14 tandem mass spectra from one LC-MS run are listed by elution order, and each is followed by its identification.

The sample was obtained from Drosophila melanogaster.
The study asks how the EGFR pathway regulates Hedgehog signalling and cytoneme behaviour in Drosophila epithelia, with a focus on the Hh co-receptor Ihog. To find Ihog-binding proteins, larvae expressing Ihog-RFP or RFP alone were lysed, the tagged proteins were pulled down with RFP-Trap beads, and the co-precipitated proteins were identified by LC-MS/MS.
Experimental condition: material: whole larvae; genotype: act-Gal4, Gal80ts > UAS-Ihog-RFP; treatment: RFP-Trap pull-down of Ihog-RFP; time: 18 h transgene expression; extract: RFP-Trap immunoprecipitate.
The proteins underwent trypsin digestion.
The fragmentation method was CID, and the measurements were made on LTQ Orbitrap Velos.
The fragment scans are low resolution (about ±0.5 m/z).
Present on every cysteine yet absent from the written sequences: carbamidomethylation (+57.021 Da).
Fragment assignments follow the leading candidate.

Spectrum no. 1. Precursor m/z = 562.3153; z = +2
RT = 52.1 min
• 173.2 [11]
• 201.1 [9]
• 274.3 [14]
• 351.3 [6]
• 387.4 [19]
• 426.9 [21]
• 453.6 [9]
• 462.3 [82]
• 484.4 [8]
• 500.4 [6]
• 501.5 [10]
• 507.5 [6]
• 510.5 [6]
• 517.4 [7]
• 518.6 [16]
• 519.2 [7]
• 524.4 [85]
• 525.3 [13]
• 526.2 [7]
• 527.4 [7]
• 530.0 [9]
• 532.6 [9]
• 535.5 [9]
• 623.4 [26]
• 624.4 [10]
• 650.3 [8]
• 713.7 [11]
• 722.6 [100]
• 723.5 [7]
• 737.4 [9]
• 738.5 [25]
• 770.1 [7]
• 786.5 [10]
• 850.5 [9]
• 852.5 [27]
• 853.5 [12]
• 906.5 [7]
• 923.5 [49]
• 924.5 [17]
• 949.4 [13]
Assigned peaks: 274.3 y2, 387.4 y3, 524.4 y4, 623.4 y5, 738.5 y6, 852.5 y7, 426.9 y7²⁺, 923.5 y8, 462.3 y8²⁺, 201.1 b2, 737.4 b7, 850.5 b8, 906.5 y8-NH3, 173.2 a2, 525.3 y4 iso1, 624.4 y5 iso1, 853.5 y7 iso1, 924.5 y8 iso1
Sequence: SLANDVHIVR (0.99)
PTMs: none
Cleavages seen: 7 of 9
Observed mass: 1122.616 Da

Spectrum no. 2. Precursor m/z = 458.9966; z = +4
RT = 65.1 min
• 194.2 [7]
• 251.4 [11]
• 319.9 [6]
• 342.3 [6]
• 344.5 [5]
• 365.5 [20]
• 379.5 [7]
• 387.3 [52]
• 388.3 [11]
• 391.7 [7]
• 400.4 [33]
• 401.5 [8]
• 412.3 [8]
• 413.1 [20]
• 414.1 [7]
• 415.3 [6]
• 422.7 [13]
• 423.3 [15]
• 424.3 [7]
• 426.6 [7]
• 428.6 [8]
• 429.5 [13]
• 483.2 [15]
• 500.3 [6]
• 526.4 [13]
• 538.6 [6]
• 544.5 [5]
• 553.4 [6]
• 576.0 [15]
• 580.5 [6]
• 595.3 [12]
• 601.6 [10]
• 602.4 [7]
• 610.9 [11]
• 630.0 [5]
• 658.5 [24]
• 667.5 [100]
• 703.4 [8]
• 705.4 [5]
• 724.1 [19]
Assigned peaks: 387.3 y3, 194.2 y3²⁺, 500.3 y4, 526.4 y9²⁺, 576.0 y10²⁺, 342.3 b6²⁺, 391.7 b7²⁺, 610.9 b11²⁺, 667.5 b12²⁺, 724.1 b13²⁺, 595.3 y5-H2O, 658.5 b12-H2O²⁺, 483.2 b13³⁺ or y4-NH3, 388.3 y3 iso1
Sequence: ARPNDEVIHSTLLPDR (0.90)
PTMs: none
Cleavages seen: 5 of 15
Observed mass: 1831.957 Da

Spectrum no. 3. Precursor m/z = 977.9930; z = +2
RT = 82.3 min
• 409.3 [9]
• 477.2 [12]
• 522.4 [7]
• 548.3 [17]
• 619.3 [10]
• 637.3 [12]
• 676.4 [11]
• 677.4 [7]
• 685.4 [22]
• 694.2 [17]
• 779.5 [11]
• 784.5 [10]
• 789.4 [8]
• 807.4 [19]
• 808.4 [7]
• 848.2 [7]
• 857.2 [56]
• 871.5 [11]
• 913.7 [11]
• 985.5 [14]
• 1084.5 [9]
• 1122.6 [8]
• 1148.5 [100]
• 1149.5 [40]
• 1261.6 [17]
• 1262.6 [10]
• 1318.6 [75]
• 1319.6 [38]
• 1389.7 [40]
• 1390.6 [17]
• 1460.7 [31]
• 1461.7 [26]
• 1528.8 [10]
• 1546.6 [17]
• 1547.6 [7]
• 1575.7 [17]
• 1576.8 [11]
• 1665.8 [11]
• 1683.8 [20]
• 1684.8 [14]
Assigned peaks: 409.3 y3, 522.4 y4, 685.4 y5, 784.5 y6, 871.5 y7, 985.5 y8, 1148.5 y9, 1261.6 y10, 1318.6 y11, 1389.7 y12, 1460.7 y13, 1575.7 y14, 857.2 y15²⁺, 913.7 y16²⁺, 637.3 b6, 694.2 b7, 807.4 b8, 1084.5 b10, 1546.6 b14, 1683.8 b15, 477.2 b4-H2O, 548.3 b5-H2O, 619.3 b6-H2O, 789.4 b8-H2O, 1528.8 b14-H2O, 1665.8 b15-H2O, 808.4 b8 iso1, 1149.5 y9 iso1, 1262.6 y10 iso1, 1319.6 y11 iso1, 1390.6 y12 iso1, 1461.7 y13 iso1, 1547.6 b14 iso1, 1576.8 y14 iso1, 1684.8 b15 iso1
Sequence: ELHDAAGIYNSVYLHPR (0.99)
PTMs: none
Cleavages seen: 15 of 16
Observed mass: 1953.971 Da

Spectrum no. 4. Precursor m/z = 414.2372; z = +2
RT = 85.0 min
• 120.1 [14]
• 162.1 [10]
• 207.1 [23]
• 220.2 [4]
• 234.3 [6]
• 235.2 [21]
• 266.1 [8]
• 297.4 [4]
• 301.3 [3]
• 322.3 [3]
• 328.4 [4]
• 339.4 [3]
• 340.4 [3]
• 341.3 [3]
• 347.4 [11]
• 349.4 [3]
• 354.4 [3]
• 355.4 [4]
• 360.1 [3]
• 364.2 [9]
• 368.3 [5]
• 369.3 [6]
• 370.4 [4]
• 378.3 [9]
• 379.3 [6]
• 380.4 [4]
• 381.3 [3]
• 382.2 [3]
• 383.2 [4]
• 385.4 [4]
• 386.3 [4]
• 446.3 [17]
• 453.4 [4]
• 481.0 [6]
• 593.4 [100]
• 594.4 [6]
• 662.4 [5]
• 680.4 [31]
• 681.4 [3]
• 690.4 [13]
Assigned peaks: 234.3 y2, 347.4 y3, 446.3 y4, 593.4 y5, 297.4 y5²⁺, 680.4 y6, 235.2 b2, 382.2 b3, 594.4 b5, 681.4 b6, 662.4 y6-H2O, 364.2 b3-H2O, 207.1 a2, 354.4 a3
Sequence: FSFVISK (0.99)
PTMs: none
Cleavages seen: 6 of 6
Observed mass: 826.460 Da

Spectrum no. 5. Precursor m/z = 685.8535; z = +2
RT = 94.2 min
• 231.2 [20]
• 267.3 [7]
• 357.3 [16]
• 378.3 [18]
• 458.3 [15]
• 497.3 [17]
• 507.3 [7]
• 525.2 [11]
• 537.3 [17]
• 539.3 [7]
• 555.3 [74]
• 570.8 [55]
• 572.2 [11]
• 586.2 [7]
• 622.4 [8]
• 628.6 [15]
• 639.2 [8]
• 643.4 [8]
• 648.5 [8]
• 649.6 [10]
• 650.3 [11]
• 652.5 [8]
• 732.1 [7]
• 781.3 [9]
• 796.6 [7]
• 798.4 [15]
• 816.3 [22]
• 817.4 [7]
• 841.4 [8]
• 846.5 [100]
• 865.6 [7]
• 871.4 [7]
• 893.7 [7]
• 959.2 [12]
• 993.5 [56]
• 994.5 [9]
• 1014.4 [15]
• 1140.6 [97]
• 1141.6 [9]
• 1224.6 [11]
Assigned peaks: 357.3 y3, 458.3 y4, 555.3 y5, 846.5 y7, 993.5 y8, 1140.6 y9, 570.8 y9²⁺, 231.2 b2, 378.3 b3, 525.2 b4, 816.3 b6, 1014.4 b8, 1224.6 b10, 537.3 y5-H2O, 507.3 b4-H2O, 798.4 b6-H2O, 497.3 a4 or y8²⁺, 817.4 b6 iso1, 994.5 y8 iso1, 1141.6 y9 iso1
Sequence: TEFFYQPTPLK (0.99)
PTMs: none
Cleavages seen: 7 of 10
Observed mass: 1369.692 Da

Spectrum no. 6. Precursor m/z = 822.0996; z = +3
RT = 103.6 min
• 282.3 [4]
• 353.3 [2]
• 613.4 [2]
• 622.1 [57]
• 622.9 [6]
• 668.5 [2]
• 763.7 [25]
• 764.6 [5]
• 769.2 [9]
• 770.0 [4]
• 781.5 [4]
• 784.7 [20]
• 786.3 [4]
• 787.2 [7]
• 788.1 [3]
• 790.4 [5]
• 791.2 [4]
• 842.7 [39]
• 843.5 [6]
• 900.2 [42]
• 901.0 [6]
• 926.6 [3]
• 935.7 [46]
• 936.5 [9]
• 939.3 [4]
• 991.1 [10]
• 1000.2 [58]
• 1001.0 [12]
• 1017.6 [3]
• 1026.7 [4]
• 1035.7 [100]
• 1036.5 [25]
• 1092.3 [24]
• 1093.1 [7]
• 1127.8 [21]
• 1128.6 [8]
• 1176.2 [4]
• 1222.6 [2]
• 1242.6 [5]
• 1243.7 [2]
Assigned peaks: 1242.6 y11, 622.1 y11²⁺, 763.7 y14²⁺, 842.7 y16²⁺, 900.2 y17²⁺, 935.7 y18²⁺, 1000.2 y19²⁺, 1035.7 y20²⁺, 1092.3 y21²⁺, 1127.8 y22²⁺, 1176.2 y23²⁺, 784.7 y23³⁺, 282.3 b3, 781.5 b8, 939.3 b10, 1222.6 b13, 991.1 y19-H2O²⁺, 1243.7 y11 iso1
Sequence: LPAIAEADSAPADAPSRPLGIFER (0.90)
PTMs: none
Cleavages seen: 10 of 23
Observed mass: 2463.277 Da

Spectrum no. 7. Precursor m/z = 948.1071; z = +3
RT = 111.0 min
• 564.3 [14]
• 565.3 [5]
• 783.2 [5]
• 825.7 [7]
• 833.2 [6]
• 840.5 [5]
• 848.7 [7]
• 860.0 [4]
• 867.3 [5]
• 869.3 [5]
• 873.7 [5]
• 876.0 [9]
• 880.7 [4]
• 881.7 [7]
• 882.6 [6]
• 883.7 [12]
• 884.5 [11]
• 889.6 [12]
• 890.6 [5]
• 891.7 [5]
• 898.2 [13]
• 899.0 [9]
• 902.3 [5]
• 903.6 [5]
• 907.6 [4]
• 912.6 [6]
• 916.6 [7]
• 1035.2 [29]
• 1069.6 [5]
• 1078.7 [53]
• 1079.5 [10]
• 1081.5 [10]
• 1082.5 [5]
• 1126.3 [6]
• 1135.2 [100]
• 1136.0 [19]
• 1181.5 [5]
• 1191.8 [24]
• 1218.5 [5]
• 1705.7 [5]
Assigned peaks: 564.3 y4, 1218.5 y10, 1035.2 y18²⁺, 1078.7 y19²⁺, 1135.2 y20²⁺, 1191.8 y21²⁺, 1069.6 y19-H2O²⁺, 1081.5 y9 or b10, 565.3 y4 iso1
Sequence: FANQILSYGSELDADHPGFTDPEYR (0.90)
PTMs: none
Cleavages seen: 6 of 24
Observed mass: 2841.299 Da

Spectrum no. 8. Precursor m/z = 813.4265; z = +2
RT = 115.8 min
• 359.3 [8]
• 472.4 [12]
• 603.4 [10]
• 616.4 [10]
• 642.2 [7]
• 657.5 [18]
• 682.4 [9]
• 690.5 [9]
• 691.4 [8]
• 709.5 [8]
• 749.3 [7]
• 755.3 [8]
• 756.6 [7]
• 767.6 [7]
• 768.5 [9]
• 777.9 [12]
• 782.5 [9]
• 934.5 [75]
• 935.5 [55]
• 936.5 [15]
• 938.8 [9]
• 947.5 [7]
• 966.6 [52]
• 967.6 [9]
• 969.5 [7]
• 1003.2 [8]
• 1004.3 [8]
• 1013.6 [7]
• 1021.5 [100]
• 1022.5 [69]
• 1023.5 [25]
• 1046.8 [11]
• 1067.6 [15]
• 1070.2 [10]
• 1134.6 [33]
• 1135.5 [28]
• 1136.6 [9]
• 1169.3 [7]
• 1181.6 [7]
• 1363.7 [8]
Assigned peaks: 657.5 y5, 756.6 y6, 966.6 y8, 1067.6 y9, 1181.6 y10, 969.5 b9, 642.2 b6-H2O, 967.6 y8 iso1
Sequence: VDETNTPLVSIFYK (0.90)
PTMs: none
Cleavages seen: 5 of 13
Observed mass: 1624.838 Da

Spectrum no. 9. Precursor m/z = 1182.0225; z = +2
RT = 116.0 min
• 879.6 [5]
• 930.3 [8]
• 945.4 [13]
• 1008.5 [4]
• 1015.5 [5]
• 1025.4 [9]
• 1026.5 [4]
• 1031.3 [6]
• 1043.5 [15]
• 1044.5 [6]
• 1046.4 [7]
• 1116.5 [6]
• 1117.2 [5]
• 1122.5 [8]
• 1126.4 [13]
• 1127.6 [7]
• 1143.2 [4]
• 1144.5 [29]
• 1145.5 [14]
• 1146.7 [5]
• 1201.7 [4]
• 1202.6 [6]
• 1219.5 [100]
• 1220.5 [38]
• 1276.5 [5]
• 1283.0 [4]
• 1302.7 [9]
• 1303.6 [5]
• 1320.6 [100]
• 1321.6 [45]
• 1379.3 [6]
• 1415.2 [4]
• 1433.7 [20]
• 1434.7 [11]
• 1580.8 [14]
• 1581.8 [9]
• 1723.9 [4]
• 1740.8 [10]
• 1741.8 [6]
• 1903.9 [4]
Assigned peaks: 879.6 y7, 1008.5 y8, 1122.5 y9, 1219.5 y10, 1320.6 y11, 1433.7 y12, 1580.8 y13, 1740.8 y14, 1903.9 y15, 930.3 b7, 1043.5 b8, 1144.5 b9, 1201.7 y10-H2O, 1202.6 y10-NH3, 1302.7 y11-H2O, 1723.9 y14-NH3, 1025.4 b8-H2O, 1126.4 b9-H2O, 1015.5 a8, 1116.5 a9, 1026.5 b8-H2O iso1, 1044.5 b8 iso1, 1145.5 b9 iso1, 1220.5 y10 iso1, 1321.6 y11 iso1, 1434.7 y12 iso1, 1581.8 y13 iso1, 1741.8 y14 iso1
Sequence: GECLYCFITPNENEVFDQK (0.99)
PTMs: only the fixed ones
Cleavages seen: 9 of 18
Observed mass: 2362.030 Da

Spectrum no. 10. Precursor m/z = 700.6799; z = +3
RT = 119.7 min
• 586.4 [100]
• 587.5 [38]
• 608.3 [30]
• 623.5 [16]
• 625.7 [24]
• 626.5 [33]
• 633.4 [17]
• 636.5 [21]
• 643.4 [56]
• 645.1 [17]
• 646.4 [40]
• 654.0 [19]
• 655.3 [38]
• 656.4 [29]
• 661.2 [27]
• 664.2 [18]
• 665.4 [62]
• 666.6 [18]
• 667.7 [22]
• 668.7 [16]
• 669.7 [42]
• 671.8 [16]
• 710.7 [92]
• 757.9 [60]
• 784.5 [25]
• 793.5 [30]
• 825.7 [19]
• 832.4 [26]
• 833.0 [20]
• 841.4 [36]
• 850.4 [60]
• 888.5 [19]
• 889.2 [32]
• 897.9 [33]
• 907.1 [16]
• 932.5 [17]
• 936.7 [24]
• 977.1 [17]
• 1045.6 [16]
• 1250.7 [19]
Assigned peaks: 586.4 y5, 850.4 y7, 655.3 y11²⁺, 793.5 y13²⁺, 1250.7 b11, 625.7 b11²⁺, 757.9 b13²⁺, 832.4 y7-H2O, 784.5 y13-H2O²⁺, 661.2 b6-NH3, 897.9 b16-H2O²⁺ or y15-H2O²⁺, 907.1 y15²⁺ or b16²⁺, 587.5 y5 iso1
Sequence: SSILNYLTDNEYTPNSLR (0.90)
PTMs: none
Cleavages seen: 4 of 17
Observed mass: 2099.018 Da

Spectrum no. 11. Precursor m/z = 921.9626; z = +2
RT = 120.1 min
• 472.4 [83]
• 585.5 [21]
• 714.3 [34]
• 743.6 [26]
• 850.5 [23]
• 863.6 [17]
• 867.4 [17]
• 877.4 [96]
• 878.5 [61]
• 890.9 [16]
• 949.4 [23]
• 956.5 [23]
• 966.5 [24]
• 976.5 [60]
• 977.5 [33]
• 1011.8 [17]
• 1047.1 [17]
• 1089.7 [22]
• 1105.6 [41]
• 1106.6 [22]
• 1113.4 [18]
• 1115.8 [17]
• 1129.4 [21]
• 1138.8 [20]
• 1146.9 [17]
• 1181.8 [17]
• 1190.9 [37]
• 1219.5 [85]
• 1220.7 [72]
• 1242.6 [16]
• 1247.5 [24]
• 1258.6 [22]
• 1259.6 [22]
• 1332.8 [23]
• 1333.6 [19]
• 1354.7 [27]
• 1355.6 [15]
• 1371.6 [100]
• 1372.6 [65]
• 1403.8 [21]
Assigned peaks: 472.4 y4, 585.5 y5, 714.3 y6, 877.4 y7, 976.5 y8, 1105.6 y9, 1219.5 y10, 1332.8 y11, 1403.8 y12, 867.4 b7, 966.5 b8, 1129.4 b9, 1258.6 b10, 1371.6 b11, 850.5 b7-NH3, 949.4 b8-NH3, 1354.7 b11-NH3, 878.5 y7 iso1, 977.5 y8 iso1, 1106.6 y9 iso1, 1220.7 y10 iso1, 1259.6 b10 iso1, 1333.6 y11 iso1, 1355.6 b11-NH3 iso1, 1372.6 b11 iso1
Sequence: YFEALNEVYELPEVK (0.99)
PTMs: none
Cleavages seen: 9 of 14
Observed mass: 1841.911 Da

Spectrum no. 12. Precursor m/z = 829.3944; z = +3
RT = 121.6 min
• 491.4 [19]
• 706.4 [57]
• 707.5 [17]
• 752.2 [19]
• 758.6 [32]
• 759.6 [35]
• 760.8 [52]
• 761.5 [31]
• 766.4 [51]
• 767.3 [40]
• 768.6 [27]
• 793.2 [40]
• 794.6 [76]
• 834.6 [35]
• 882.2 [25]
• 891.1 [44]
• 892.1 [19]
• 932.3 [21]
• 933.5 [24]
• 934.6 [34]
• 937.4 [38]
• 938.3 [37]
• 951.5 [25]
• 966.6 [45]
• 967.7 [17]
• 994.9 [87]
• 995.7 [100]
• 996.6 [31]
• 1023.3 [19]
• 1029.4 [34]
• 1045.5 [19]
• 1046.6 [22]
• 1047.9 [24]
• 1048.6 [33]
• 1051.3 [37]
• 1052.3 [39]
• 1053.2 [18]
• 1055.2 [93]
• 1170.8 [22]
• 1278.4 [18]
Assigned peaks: 491.4 y4, 706.4 y6, 966.6 y8, 768.6 y13²⁺, 951.5 b9, 1048.6 b10, 760.8 b14²⁺, 834.6 b15²⁺, 891.1 b16²⁺, 934.6 b17²⁺, 1055.2 b19²⁺, 1170.8 b21²⁺, 752.2 b14-H2O²⁺, 882.2 b16-H2O²⁺, 933.5 b9-H2O or y16-H2O²⁺, 707.5 y6 iso1, 967.7 y8 iso1
Sequence: FPAADTFNSPETNQFLSQLCAK (0.90)
PTMs: only the fixed ones
Cleavages seen: 9 of 21
Observed mass: 2485.161 Da

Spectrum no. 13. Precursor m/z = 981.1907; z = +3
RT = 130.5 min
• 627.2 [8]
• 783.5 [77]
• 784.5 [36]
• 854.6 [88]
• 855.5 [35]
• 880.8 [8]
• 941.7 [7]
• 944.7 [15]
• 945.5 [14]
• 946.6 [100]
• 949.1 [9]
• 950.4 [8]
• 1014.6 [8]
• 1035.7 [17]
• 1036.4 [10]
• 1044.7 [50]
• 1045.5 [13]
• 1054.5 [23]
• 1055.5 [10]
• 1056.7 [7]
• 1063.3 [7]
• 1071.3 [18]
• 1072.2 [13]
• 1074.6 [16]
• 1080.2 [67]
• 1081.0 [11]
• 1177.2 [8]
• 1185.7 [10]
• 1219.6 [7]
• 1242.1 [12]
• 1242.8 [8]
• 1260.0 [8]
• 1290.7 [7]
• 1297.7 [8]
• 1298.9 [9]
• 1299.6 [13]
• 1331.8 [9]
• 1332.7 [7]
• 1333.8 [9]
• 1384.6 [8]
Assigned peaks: 783.5 y7, 854.6 y8, 1054.5 y10, 1297.7 y12, 1219.6 y22²⁺, 1074.6 b9, 1331.8 b11, 880.8 b15²⁺, 944.7 b16²⁺, 1044.7 b18²⁺, 1080.2 b19²⁺, 1242.1 b22²⁺, 1299.6 b23²⁺, 1384.6 b25²⁺, 950.4 y9-NH3, 1035.7 b18-H2O²⁺, 1071.3 b19-H2O²⁺, 784.5 y7 iso1, 855.5 y8 iso1, 1055.5 y10 iso1, 1332.7 b11 iso1
Sequence: LLDYKNDIVQELEADQSIAPIIDGIR (0.90)
PTMs: none
Cleavages seen: 11 of 25
Observed mass: 2940.550 Da

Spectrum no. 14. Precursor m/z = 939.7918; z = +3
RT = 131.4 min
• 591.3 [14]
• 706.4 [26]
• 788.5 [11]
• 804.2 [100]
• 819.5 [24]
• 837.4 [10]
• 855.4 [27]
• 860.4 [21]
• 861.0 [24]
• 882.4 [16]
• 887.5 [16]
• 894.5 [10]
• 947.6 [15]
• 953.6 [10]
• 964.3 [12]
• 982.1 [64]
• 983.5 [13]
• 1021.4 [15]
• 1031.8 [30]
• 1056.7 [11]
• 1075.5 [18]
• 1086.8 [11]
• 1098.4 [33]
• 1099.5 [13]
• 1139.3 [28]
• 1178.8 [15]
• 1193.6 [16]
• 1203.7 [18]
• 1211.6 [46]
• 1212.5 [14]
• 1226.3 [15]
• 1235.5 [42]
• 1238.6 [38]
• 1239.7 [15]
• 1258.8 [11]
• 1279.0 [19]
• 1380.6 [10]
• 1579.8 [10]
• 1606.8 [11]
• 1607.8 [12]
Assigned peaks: 591.3 y5, 706.4 y6, 819.5 y7, 947.6 y8, 1075.5 y9, 1238.6 y10, 1606.8 y14, 804.2 y14²⁺, 860.4 y15²⁺, 953.6 y17²⁺, 982.1 y18²⁺, 1031.8 y19²⁺, 1139.3 y21²⁺, 1203.7 y22²⁺, 855.4 b7, 983.5 b9, 1098.4 b10, 1211.6 b11, 1579.8 b15, 1056.7 b19²⁺, 1178.8 b21²⁺, 1235.5 b22²⁺, 1279.0 b23²⁺, 1086.8 y20-H2O²⁺, 837.4 b7-H2O, 894.5 b8-H2O, 1193.6 b11-H2O, 1226.3 b22-H2O²⁺, 1099.5 b10 iso1, 1212.5 b11 iso1, 1239.7 y10 iso1, 1607.8 y14 iso1
Sequence: TYFESQVGADLPASIYQQLDELSSR (0.99)
PTMs: none
Cleavages seen: 17 of 24
Observed mass: 2816.354 Da